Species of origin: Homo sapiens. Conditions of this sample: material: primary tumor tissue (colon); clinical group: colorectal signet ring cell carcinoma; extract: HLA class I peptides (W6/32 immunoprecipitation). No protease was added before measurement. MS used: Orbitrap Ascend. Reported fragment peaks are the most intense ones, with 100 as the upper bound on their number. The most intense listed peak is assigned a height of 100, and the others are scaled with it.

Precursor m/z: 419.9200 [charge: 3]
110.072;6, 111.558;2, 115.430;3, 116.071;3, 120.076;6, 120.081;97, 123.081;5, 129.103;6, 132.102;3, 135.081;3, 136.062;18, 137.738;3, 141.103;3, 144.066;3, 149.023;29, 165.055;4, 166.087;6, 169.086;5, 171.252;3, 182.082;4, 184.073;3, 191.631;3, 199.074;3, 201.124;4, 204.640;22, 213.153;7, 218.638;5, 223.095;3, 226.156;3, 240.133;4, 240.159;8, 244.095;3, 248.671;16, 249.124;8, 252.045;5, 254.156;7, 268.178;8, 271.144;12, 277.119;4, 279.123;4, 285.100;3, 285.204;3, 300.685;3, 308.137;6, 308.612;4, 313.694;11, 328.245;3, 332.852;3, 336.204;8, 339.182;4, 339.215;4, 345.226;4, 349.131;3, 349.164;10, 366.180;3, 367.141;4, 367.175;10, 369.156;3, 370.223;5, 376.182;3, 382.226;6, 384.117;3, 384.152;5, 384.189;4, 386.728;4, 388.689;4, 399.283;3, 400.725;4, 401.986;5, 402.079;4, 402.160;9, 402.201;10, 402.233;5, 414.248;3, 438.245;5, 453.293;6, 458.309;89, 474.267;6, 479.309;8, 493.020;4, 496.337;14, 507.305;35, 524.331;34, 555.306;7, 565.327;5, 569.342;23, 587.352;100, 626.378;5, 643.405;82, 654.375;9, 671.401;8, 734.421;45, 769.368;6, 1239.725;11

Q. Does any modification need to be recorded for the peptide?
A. No, there is none to report.

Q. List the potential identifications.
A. KRAPAFEGRIL, 99%

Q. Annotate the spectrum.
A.
120.081 F immonium
132.102 y1
218.638 b4-17^2+
240.133 internal APA
249.124 internal FE-28
254.156 b5-17^2+
268.178 b2-17
277.119 internal FE
285.204 b2
328.245 a3
336.204 b6^2+
339.215 b3-17
400.725 b7^2+
414.248 precursor-17^3+
453.293 b4
458.309 y4
496.337 a5
507.305 b5-17
524.331 b5
565.327 y10^2+
569.342 y5-18
587.352 y5
643.405 a6
654.375 b6-17
671.401 b6
734.421 y6

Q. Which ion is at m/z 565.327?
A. You are looking at y10^2+ at m/z 565.327, which corresponds to the last 10 residues (RAPAFEGRIL), charge 2+.

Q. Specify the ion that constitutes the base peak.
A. Identity of m/z 587.352: y5 - the last 5 residues (EGRIL), charge 1+.